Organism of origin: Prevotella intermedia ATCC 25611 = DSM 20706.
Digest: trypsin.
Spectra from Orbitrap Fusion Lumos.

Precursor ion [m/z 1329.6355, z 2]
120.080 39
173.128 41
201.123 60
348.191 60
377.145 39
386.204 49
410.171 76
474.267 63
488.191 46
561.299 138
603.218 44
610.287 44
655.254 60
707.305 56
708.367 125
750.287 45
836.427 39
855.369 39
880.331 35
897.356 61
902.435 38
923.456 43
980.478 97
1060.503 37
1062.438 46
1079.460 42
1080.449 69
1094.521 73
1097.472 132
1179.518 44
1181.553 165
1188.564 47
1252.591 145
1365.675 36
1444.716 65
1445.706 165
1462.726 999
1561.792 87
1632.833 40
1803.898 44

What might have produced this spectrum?
TVFFDNMGNAVPLASNGSQFSAQQK (0.99)

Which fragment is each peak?
y14 = 1462.726, y14-NH3 = 1445.706, y11 = 1181.553, y12 = 1252.591, y5 = 561.299, b10 = 1097.472, y6 = 708.367, y9 = 980.478, y15 = 1561.792, internal-FFD = 410.171, y10 = 1094.521, b10-NH3 = 1080.449, y14-H2O = 1444.716, y4 = 474.267, b3 = 348.191, b2 = 201.123, b6-NH3 = 707.305, y3-NH3 = 386.204, b11-NH3 = 1179.518, b5 = 610.287, y18 = 1803.898, y8 = 923.456, b10-H2O = 1079.460, a2 = 173.128, y16 = 1632.833, internal-FDN = 377.145, F immonium = 120.080, b7 = 855.369, y7 = 836.427, y13 = 1365.675